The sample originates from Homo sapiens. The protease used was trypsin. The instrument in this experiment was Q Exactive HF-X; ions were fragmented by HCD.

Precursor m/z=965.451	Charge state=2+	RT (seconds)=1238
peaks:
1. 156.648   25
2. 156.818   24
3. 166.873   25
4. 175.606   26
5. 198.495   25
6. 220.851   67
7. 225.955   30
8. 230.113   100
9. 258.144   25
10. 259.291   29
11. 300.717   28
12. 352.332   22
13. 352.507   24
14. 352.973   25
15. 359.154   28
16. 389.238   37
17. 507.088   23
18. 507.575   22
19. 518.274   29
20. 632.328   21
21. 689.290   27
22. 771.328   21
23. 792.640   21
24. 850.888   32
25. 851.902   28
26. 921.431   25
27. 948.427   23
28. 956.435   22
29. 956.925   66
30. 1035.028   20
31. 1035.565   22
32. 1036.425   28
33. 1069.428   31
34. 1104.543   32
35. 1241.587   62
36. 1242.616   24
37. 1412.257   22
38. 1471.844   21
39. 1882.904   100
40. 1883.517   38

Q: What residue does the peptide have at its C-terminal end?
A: K (lysine).

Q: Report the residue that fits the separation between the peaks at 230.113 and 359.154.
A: Observed difference: 129.041. Matching residue: glutamate (E). Residue mass: 129.043.

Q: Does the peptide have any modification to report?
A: Negative.

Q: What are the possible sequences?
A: TQEQCVHNETKNELEK [99%]

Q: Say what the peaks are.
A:
- b2, 230.113
- y2-H2O, 258.144
- b3, 359.154
- y3, 389.238
- y4, 518.274
- y5, 632.328
- b6, 689.290
- b13 2+, 771.328
- y14 2+, 850.888
- precursor-H2O 2+, 956.435
- precursor-NH3 2+, 956.925
- b9, 1069.428
- y9, 1104.543
- y10, 1241.587

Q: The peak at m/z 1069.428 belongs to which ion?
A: The annotation at m/z 1069.428 is b9, which stands for the first 9 residues (TQEQCVHNE), charge 1+.

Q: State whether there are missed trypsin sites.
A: 1 missed: after K11.